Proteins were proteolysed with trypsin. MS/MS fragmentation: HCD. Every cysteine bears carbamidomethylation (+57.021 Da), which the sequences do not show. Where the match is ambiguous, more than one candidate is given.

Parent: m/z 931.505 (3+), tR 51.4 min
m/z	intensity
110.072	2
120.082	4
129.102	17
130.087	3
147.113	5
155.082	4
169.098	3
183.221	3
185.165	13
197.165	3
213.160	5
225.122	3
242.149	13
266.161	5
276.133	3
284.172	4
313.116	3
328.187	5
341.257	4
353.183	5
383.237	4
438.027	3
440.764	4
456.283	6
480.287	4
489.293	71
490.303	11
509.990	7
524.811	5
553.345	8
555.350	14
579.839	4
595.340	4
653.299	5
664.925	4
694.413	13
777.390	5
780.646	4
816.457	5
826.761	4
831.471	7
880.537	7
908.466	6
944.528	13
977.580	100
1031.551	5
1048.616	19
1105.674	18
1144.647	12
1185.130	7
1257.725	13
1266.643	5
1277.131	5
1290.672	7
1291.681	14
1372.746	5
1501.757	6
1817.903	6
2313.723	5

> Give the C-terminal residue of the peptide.
Lysine [K].

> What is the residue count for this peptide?
Residues: 25.

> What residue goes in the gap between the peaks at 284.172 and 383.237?
The observed gap, 99.065, agrees with the residue mass of valine (V), 99.068.

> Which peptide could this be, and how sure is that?
1. KIVDVNFQSLLDEDQAPPSSLLVHK | 99%

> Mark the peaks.
147.113: y1
284.172: y2
383.237: y3
880.537: y8
440.764: y8²⁺
977.580: y9
489.293: y9²⁺
1048.616: y10
524.811: y10²⁺
1291.681: y12
341.257: b3
456.283: b4
555.350: b5
816.457: b7
944.528: b8
1031.551: b9
1144.647: b10
1257.725: b11
1372.746: b12
908.466: b16²⁺
129.102: y1-H2O
130.087: y1-NH3
266.161: y2-H2O
480.287: y9-H2O²⁺
579.839: y11-H2O²⁺
169.098: int(AP)
185.165: int(IV-CO)
213.160: int(IV)
276.133: int(FQ)
328.187: int(IVD)
353.183: int(APPS)
110.072: immonium H
120.082: immonium F